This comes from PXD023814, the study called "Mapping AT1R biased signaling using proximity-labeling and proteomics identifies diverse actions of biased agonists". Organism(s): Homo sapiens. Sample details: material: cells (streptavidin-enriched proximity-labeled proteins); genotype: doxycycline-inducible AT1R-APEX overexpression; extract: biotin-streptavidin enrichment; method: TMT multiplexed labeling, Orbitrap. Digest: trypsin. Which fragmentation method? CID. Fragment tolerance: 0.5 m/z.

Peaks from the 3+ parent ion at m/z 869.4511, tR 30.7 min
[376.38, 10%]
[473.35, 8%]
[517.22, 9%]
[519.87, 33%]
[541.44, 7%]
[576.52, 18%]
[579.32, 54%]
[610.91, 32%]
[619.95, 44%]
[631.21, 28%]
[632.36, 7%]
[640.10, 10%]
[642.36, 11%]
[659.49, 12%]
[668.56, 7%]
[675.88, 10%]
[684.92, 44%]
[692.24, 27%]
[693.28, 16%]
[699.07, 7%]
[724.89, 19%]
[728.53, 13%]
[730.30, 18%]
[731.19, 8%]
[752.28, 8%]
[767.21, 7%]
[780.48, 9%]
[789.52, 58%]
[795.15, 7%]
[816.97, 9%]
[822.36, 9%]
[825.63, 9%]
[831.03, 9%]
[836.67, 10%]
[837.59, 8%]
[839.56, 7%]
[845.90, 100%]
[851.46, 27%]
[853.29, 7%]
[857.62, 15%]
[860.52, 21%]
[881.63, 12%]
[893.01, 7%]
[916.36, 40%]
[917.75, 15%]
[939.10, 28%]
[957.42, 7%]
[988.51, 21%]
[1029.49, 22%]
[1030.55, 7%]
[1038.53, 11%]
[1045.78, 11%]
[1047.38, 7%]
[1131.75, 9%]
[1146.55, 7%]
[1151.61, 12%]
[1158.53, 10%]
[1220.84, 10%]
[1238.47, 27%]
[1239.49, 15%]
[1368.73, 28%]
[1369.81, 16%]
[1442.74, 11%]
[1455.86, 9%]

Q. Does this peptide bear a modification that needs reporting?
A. Yes. To be listed: a TMT 6/10/11-plex tag on the N-terminus.

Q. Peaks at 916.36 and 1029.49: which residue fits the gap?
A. Spacing 113.13 -> leucine or isoleucine (L/I), residue mass 113.08.

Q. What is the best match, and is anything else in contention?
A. [+229.1629]-HLGSQGGGDLSPLELADVNGDGLR
Chance of being right: 99%

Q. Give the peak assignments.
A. 845.90 = b15++ | 789.52 = b14++ | 684.92 = y13++ | 619.95 = b11++ | 916.36 = y9 | 519.87 = b9++ | 939.10 = b17++ | 1368.73 = y13 | 631.21 = y6 | 1238.47 = b11 | 1029.49 = y10 | 988.51 = b18++ | 724.89 = b13++ | 576.52 = b10++ | 730.30 = y7 | 1369.81 = y13 isotope | 1239.49 = b11 isotope | 728.53 = y14++ | 659.49 = b12-H2O++ | 881.63 = b16++ | 1045.78 = b19++ | 1038.53 = b9 | 675.88 = y13-H2O++ | 1158.53 = y11 | 1131.75 = b21++ | 517.22 = y5 | 780.48 = b14-H2O++ | 752.28 = b5 | 731.19 = y7 isotope | 1030.55 = y10 isotope | 668.56 = b12++ | 632.36 = y6 isotope

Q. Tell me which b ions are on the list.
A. b5, b9, b10, b11, b12, b13, b14, b15, b16, b17, b18, b19 and b21.

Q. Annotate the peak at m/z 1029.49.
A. m/z 1029.49: y10, the last 10 residues (LADVNGDGLR), charge 1+.

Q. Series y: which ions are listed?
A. y5, y6, y7, y9, y10, y11, y13 and y14.